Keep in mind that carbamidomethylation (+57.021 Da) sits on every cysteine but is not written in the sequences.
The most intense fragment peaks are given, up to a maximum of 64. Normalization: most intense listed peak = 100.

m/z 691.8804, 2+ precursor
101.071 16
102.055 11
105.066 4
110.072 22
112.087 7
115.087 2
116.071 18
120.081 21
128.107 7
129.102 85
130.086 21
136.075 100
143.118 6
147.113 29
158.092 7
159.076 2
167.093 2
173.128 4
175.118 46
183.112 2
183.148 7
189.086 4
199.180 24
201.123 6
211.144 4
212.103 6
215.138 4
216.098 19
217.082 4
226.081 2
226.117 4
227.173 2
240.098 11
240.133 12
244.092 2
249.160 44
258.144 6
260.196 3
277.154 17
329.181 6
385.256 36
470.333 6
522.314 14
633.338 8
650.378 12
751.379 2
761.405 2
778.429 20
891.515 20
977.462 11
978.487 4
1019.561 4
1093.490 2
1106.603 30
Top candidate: YLSQLQQHPLR [0.99]
Formula: C62H99N19O17
Calculated monoisotopic mass: 1381.7466 Da
Share of listed intensity explained: 59%
From protein: Peroxisomal membrane protein PMP22 (PMP22, Q9ZS51)
Protein positions: 14-24
Species: Arabidopsis thaliana
Interpreted peaks:
y1: 175.118
y3: 385.256
y4: 522.314
y5: 650.378
y6: 778.429
y7: 891.515
y8: 1019.561
y9: 1106.603
b2: 277.154
y1-17: 158.092
y5-17: 633.338
y6-17: 761.405
a2: 249.160
int. LS-28: 173.128
int. LS-18: 183.112
int. PL-28: 183.148
int. LS: 201.123
int. PL: 211.144
int. SQ: 216.098
int. LSQ: 329.181
imm. Q: 101.071
imm. H: 110.072
imm. R-17: 112.087
imm. Y: 136.075

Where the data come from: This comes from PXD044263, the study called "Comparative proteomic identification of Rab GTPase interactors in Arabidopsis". The sample was sourced from Arabidopsis thaliana. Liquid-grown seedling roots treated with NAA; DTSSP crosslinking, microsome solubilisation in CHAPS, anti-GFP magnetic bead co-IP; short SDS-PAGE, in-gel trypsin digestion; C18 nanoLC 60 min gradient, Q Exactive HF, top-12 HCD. Conditions of this sample: strain: Col-0; material: roots; treatment: naphthyl acetic acid; dose: 5 µM; time: 3 days after treatment (17 days growth); medium: 0.3x Murashige and Skoog, 1% sucrose, liquid; extract: anti-GFP co-immunoprecipitation of crosslinked microsomes. The proteins had been digested by trypsin.